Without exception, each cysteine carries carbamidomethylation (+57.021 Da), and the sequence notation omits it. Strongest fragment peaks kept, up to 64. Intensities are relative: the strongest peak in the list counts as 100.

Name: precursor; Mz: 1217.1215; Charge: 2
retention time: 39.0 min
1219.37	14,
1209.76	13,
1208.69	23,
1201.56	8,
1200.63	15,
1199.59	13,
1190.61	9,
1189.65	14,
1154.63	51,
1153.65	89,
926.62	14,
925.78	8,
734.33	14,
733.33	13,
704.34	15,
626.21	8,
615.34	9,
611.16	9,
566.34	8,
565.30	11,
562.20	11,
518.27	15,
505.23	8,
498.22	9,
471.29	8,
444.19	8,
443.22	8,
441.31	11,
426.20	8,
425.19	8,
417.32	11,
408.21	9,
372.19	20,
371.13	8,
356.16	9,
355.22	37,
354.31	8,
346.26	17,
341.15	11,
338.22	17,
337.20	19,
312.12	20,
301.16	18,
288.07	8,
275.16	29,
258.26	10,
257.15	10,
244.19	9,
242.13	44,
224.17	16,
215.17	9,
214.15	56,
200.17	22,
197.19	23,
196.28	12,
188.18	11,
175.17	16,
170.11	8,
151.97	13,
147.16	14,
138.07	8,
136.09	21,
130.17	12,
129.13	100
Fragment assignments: 147.16 -> y1 +K, 275.16 -> y2 +K, 346.26 -> y3 +A, 417.32 -> y4 +A, 518.27 -> y5 +T, 704.34 -> y7 +GE, 925.78 -> y16++, 242.13 -> b2 +QI, 355.22 -> b3 +L, 129.13 -> y1-H2O, 257.15 -> y2-H2O, 224.17 -> b2-H2O, 337.20 -> b3-H2O, 565.30 -> b5-H2O, 214.15 -> a2, 136.09 -> immonium Y, 356.16 -> b3 iso1
Matches:
1. QILLDTYYGRDYVEGETAAKK | 90%
Molecular formula: C109H169N27O36
Monoisotopic mass: 2432.2224 Da
Precursor mass error: +2.5 ppm
Matched intensity: 39%
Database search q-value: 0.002
Order taken from the database: Q1-I2, L4-D5, T6-E14, G15-E16

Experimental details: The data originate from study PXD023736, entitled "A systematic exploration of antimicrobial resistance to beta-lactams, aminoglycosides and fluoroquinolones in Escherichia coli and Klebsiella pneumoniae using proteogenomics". Organism of origin: Escherichia coli. Conditions of this sample: material: cell pellet; medium: Mueller-Hinton II broth; time: overnight culture. Proteolysis: trypsin. How were the spectra acquired? On Orbitrap Fusion Lumos, using HCD. Fragments were measured at unit resolution, so match them within 0.5 m/z.